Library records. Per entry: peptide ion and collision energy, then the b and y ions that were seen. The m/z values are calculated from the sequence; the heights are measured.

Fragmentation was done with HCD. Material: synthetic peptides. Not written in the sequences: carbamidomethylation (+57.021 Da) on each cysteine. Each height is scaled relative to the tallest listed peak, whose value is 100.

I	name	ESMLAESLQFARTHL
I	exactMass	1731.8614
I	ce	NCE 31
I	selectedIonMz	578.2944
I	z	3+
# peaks
132.102 20 [y_1]
217.082 9 [b_2]
269.161 8 [y_2]
348.122 6 [b_3]
370.208 5 [y_3]
436.741 7 [y_7++]
493.283 8 [y_8++]
526.310 6 [y_4]
536.799 27 [y_9++]
597.347 14 [y_5]
601.320 45 [y_10++]
636.838 100 [y_11++]
693.380 45 [y_12++]
744.415 26 [y_6]
758.901 12 [y_13++]
802.417 4 [y_14++]
872.474 20 [y_7]
985.558 4 [y_8]
1072.590 6 [y_9]

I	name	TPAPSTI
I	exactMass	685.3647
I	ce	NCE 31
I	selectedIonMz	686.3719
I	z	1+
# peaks
132.102 1 [y_1]
199.108 19 [b_2]
233.150 18 [y_2]
270.145 18 [b_3]
320.182 6 [y_3]
367.198 6 [b_4]
417.234 100 [y_4]
454.230 7 [b_5]
488.271 17 [y_5]
555.277 4 [b_6]
585.324 11 [y_6]

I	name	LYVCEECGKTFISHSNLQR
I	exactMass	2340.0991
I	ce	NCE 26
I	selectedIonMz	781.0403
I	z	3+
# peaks
175.119 5 [y_1]
277.155 58 [b_2]
376.223 11 [b_3]
421.217 5 [y_7++]
617.337 16 [y_5]
694.376 5 [y_12++]
754.395 11 [y_6]
774.391 21 [y_13++]
838.912 16 [y_14++]
841.427 26 [y_7]
903.434 37 [y_15++]
954.512 11 [y_8]
983.449 100 [y_16++]
1032.983 95 [y_17++]
1114.515 11 [y_18++]

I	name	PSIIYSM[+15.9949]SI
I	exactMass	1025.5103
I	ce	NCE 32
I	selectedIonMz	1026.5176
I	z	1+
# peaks
185.092 32 [b_2]
219.134 3 [y_2]
298.176 100 [b_3]
366.169 14 [y_3]
411.260 49 [b_4]
453.201 13 [y_4]
574.324 20 [b_5]
616.265 15 [y_5]
661.356 10 [b_6]
729.349 4 [y_6]
808.391 4 [b_7]

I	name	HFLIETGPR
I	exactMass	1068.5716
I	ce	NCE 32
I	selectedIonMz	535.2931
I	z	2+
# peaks
175.119 3 [y_1]
272.172 3 [y_2]
285.135 100 [b_2]
329.193 4 [y_3]
398.219 13 [b_3]
430.241 21 [y_4]
511.303 4 [b_4]
559.283 14 [y_5]
640.345 2 [b_5]
672.367 26 [y_6]
785.452 78 [y_7]
932.520 50 [y_8]

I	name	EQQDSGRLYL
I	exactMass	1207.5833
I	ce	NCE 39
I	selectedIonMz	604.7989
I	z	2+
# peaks
132.102 17 [y_1]
258.108 14 [b_2]
295.165 18 [y_2]
386.167 1 [b_3]
564.350 5 [y_4]
621.372 32 [y_5]
708.404 100 [y_6]
801.349 7 [b_7]
823.431 62 [y_7]
951.489 49 [y_8]

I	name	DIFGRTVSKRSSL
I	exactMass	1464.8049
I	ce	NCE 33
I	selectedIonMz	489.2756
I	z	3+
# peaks
229.118 6 [b_2]
545.820 18 [y_10++]
619.354 100 [y_11++]
677.394 4 [y_6]

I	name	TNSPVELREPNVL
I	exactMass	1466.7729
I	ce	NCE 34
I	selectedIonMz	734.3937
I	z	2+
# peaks
132.102 7 [y_1]
216.098 100 [b_2]
231.170 11 [y_2]
303.130 32 [b_3]
400.183 2 [b_4]
442.266 10 [y_4]
499.251 2 [b_5]
571.309 1 [y_5]
583.332 7 [y_10++]
619.312 1 [b_11++]
626.848 1 [y_11++]
628.294 1 [b_6]
727.410 24 [y_6]
840.494 37 [y_7]
897.479 5 [b_8]
969.536 50 [y_8]
1026.521 7 [b_9]
1068.605 25 [y_9]
1165.658 82 [y_10]
1237.617 11 [b_11]
1252.690 31 [y_11]

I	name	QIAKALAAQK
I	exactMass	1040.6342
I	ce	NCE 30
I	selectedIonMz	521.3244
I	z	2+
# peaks
147.113 13 [y_1]
242.150 7 [b_2]
275.171 5 [y_2]
313.187 3 [b_3]
346.208 3 [y_3]
365.235 6 [y_7++]
400.753 4 [y_8++]
417.246 7 [y_4]
512.319 100 [b_5]
530.330 6 [y_5]
601.367 16 [y_6]
729.462 7 [y_7]
800.499 36 [y_8]

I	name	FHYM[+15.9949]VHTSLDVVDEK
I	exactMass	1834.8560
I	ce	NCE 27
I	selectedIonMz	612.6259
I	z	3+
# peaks
147.113 16 [y_1]
276.155 45 [y_2]
285.135 86 [b_2]
391.182 9 [y_3]
416.184 20 [b_6++]
448.198 9 [b_3]
466.708 14 [b_7++]
490.251 3 [y_4]
510.224 9 [b_8++]
566.766 3 [b_9++]
571.788 11 [y_10++]
589.319 12 [y_5]
621.322 3 [y_11++]
624.279 34 [b_10++]
673.814 22 [b_11++]
694.302 8 [b_5]
694.840 9 [y_12++]
704.346 14 [y_6]
723.348 3 [b_12++]
776.372 100 [y_13++]
780.861 56 [b_13++]
817.430 14 [y_7]
831.361 6 [b_6]
844.901 9 [y_14++]
845.383 12 [b_14++]
904.462 22 [y_8]
1005.510 25 [y_9]

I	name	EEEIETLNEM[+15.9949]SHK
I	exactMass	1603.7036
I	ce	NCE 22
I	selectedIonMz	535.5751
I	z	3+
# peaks
259.092 3 [b_2]
381.166 4 [y_6++]
437.708 7 [y_7++]
488.232 33 [y_8++]
518.239 2 [y_4]
552.753 100 [y_9++]
609.295 38 [y_10++]
673.816 29 [y_11++]
738.338 1 [y_12++]
761.325 2 [y_6]

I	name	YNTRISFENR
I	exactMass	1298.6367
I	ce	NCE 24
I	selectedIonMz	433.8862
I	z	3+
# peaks
175.119 1 [y_1]
268.135 2 [b_4++]
278.114 5 [b_2]
283.140 2 [y_4++]
289.162 8 [y_2]
368.193 1 [b_6++]
418.204 10 [y_3]
461.249 4 [y_7++]
511.773 59 [y_8++]
535.262 2 [b_4]
565.273 11 [y_4]
568.794 100 [y_9++]
652.305 6 [y_5]
735.378 2 [b_6]
765.389 1 [y_6]

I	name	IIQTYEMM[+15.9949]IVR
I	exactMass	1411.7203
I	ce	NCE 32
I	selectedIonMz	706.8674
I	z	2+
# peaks
175.119 38 [y_1]
227.175 51 [b_2]
274.187 19 [y_2]
333.177 2 [y_5++]
355.234 28 [b_3]
387.271 19 [y_3]
456.282 8 [b_4]
479.230 5 [y_7++]
534.307 25 [y_4]
593.783 4 [y_9++]
665.347 56 [y_5]
794.390 64 [y_6]
957.453 70 [y_7]
1058.501 100 [y_8]
1186.559 67 [y_9]
1299.644 4 [y_10]

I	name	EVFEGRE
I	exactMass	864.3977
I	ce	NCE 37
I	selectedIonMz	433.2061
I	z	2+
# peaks
148.060 2 [y_1]
229.118 8 [b_2]
304.162 2 [y_2]
319.151 4 [y_5++]
361.183 85 [y_3]
490.226 80 [y_4]
637.294 100 [y_5]
736.362 4 [y_6]